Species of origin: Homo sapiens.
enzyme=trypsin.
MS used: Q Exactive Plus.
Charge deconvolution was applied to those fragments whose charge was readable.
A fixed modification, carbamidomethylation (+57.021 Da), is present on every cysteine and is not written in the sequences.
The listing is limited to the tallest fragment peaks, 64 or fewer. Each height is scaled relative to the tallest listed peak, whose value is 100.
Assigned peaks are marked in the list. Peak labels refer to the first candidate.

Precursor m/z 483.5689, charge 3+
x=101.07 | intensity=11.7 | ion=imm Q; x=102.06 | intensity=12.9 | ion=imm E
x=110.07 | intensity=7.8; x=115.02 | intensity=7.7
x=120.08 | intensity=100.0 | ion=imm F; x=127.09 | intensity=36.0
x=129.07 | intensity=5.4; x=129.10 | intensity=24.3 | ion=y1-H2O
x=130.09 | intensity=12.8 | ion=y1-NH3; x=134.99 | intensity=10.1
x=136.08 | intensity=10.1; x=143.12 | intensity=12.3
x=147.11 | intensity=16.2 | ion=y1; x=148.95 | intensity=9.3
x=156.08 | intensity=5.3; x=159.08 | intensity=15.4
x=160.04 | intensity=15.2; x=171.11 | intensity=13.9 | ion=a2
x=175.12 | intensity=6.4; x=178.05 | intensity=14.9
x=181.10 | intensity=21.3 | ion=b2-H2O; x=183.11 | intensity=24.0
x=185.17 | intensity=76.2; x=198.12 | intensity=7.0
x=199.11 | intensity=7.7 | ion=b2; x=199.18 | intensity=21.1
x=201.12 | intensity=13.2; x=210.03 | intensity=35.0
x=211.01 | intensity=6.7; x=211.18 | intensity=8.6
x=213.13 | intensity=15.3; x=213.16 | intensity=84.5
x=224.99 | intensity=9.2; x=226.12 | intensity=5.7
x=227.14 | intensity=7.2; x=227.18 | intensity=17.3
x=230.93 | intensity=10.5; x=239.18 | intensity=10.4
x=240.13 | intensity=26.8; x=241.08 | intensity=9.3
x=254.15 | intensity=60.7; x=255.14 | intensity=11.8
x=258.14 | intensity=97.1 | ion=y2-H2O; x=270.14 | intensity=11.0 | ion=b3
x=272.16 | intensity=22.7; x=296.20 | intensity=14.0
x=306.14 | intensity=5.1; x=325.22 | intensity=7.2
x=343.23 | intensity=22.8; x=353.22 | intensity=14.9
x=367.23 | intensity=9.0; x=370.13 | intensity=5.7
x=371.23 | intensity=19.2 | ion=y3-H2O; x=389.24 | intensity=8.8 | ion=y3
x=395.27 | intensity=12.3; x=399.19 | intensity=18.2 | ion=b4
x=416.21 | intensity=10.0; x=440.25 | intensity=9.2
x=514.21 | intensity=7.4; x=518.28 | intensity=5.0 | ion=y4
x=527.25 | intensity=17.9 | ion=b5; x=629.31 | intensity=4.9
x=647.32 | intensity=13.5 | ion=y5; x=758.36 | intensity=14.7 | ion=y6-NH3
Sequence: PTAEQFQEELEK
Confidence: 99%
Could also be: n/a
Modifications: none | Calculated mass: 1447.6831 Da | Precursor mass error: +1.2 ppm | Backbone bonds with an ion: 8 of 11 | Protein: Caspase-14 (CASP14, P31944) | Location: 56-67 | Protein's organism: Homo sapiens | Peptide ends: one end was not made by the enzyme | Order taken from the database: P1-T2, F6-Q7, L10-E11